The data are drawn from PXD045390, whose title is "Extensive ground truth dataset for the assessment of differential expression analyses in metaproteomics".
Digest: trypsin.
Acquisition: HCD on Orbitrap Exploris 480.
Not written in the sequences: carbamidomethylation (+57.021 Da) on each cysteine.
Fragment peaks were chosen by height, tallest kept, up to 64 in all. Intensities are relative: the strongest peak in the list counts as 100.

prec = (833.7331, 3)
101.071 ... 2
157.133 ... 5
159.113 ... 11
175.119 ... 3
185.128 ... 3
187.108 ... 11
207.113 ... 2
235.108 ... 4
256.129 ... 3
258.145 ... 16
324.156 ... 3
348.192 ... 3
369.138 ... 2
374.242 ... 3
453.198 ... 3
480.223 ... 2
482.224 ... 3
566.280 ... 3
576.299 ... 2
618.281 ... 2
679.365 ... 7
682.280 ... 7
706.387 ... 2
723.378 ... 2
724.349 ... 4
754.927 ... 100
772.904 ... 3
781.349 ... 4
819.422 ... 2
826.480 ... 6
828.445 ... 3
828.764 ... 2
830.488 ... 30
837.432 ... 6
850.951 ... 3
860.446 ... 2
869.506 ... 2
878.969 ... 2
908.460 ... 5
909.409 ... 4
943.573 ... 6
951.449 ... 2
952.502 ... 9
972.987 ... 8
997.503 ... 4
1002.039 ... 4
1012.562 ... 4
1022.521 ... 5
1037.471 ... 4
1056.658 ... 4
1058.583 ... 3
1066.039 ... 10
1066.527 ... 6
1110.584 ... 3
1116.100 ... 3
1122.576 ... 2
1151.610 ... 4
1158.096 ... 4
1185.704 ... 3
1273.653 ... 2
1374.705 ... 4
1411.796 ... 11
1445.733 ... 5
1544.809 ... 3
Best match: AYLFNVENPAETLQQVSDSAM[+15.9949]R
Confidence: high, 90%
Alternative assignments: none close
Modified residues: oxidation on M21 | Intensity explained: 10% | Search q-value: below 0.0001 | Precursor neutral mass: 2498.177 Da
Labelled peaks: 682.280 is y6, 781.349 is y7, 909.409 is y8, 1037.471 is y9, 235.108 is b2, 175.119 is y1, 348.192 is b3, 951.449 is b8, 618.281 is y6-CH4SO, 207.113 is a2, 480.223 is y4, 101.071 is Imm-Q
Likely co-fragmented peptide: SVALSVEDGVVATYIHNAVSDGLGK (3+), giving 187.108 is b2, 258.145 is b3, 374.242 is y4, 576.299 is y6, 860.446 is y9, 997.503 is y10, 1110.584 is y11, 1273.653 is y12, 1374.705 is y13, 1445.733 is y14, 1544.809 is y15